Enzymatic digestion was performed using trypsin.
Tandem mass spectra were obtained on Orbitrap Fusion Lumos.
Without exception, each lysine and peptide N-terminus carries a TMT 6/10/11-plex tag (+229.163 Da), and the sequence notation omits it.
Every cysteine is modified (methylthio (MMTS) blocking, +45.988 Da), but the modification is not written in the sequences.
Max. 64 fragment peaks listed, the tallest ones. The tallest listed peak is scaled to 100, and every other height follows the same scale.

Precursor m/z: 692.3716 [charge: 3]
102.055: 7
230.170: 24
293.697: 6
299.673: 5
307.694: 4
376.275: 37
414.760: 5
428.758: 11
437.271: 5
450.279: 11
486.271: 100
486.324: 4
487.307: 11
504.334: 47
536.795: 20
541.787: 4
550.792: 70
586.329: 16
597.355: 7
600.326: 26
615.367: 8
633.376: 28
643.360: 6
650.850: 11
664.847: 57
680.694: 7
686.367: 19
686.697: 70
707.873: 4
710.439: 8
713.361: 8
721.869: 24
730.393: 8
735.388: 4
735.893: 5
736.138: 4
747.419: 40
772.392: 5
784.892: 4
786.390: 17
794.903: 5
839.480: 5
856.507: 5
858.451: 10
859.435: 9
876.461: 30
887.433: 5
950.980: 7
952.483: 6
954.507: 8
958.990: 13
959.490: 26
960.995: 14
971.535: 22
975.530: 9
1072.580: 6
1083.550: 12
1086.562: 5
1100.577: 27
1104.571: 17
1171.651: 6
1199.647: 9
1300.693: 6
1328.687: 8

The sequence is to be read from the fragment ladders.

The neutral mass calculated from the precursor m/z 692.3716 and charge 3+ is 2074.093 Da.

Starting from water plus a proton (19.018), the y series reads from the C-terminus:
y1 376.275: +357.257 = K(+229.16)
y2 504.334: +128.059 = Q
y3 633.376: +129.042 = E
y4 747.419: +114.043 = N
y5 876.461: +129.042 = E
y6 975.530: +99.069 = V
y7 1104.571: +129.041 = E
What is left from the last y ion to MH+: 970.53 = an unresolved gap

Stepping through the b ions from the N-terminus, beginning from a proton (1.007):
b 856.507: +855.500 = an unresolved gap
b 971.535: +115.028 = a mass that would fit D
b 1100.577: +129.042 = E
b 1199.647: +99.070 = V
b 1328.687: +129.040 = E

Result: (855.500 Da)(115.028 Da)EVENEQK, incomplete where a mass is shown.

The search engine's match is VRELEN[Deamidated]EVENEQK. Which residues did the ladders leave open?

855.500 Da is [TMT6plex]-VRELE, whose residues add up to 855.502.
115.028 Da is N[Deamidated], whose residues add up to 115.027.
Its calculated mass is 2074.095 Da, and the precursor gives 2074.093.

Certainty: 99%
Fragment annotation: 376.275 y1; 504.334 y2; 633.376 y3; 747.419 y4; 876.461 y5; 975.530 y6; 1104.571 y7; 307.694 b3^2; 856.507 b5; 428.758 b5^2; 971.535 b6; 486.271 b6^2; 1100.577 b7; 550.792 b7^2; 1199.647 b8; 600.326 b8^2; 1328.687 b9; 664.847 b9^2; 721.869 b10^2; 786.390 b11^2; 486.324 y2-H2O; 487.307 y2-NH3; 615.367 y3-H2O; 730.393 y4-NH3; 858.451 y5-H2O; 859.435 y5-NH3; 1086.562 y7-H2O; 597.355 b3-NH3; 710.439 b4-NH3; 839.480 b5-NH3; 954.507 b6-NH3; 1083.550 b7-NH3; 541.787 b7-H2O^2; 713.361 b10-NH3^2; 1072.580 a7; 1171.651 a8; 1300.693 a9; 686.367 p-H2O^3; 686.697 p-NH3^3; 102.055 Imm-E; 230.170 whole tag